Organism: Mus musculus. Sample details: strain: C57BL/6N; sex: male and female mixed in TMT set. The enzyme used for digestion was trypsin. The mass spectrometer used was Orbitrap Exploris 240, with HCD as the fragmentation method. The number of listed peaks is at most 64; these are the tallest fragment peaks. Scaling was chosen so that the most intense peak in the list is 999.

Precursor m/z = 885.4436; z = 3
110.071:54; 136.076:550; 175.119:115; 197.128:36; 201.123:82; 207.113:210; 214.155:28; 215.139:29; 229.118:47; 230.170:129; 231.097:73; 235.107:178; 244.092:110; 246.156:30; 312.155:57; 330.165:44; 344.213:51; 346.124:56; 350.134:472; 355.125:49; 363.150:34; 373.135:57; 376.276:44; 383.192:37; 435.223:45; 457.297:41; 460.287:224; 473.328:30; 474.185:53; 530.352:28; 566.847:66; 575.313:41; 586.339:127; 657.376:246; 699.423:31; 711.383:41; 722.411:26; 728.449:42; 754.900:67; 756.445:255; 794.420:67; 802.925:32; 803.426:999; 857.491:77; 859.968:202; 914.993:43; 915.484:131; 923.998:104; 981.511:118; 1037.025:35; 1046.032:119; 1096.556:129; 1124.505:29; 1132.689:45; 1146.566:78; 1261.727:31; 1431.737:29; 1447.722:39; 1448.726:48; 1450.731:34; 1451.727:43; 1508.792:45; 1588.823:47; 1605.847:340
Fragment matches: [(175.119, "y1"), (246.156, "y2"), (460.287, "y4"), (575.313, "y5"), (1132.689, "y8"), (566.847, "y8++"), (1261.727, "y9"), (711.383, "y10++"), (1508.792, "y11"), (754.900, "y11++"), (1605.847, "y12"), (803.426, "y12++"), (859.968, "y13++"), (923.998, "y14++"), (981.511, "y15++"), (1046.032, "y16++"), (1096.556, "y17++"), (235.107, "b2"), (350.134, "b3"), (1588.823, "y12-NH3"), (794.420, "y12-H2O++"), (914.993, "y14-H2O++"), (915.484, "y14-NH3++"), (1037.025, "y16-H2O++"), (207.113, "a2"), (197.128, "LT-H2O internal"), (201.123, "SL internal"), (215.139, "LT internal"), (229.118, "DL internal"), (231.097, "TE internal"), (244.092, "DQ internal"), (312.155, "DLT-H2O internal"), (330.165, "DLT internal"), (346.124, "TED internal"), (355.125, "EDQ-H2O internal"), (373.135, "EDQ internal"), (474.185, "TEDQ internal"), (136.076, "imm(Y)"), (230.170, "tag ion")]
Top hit: YADLTEDQLPSC(cam)ESLK(tmt)DTIAR (99%)
Modified residues: carbamidomethylation on C12 and a TMT 6/10/11-plex tag on K16; Monoisotopic mass: 2653.3108 Da; Intensity explained: 78%; Bonds covered: 16 of 20; From protein: Phosphoglycerate mutase 1 (Pgam1, Q9DBJ1); Position in protein: 142-162; Measured neutral mass: 2653.309 Da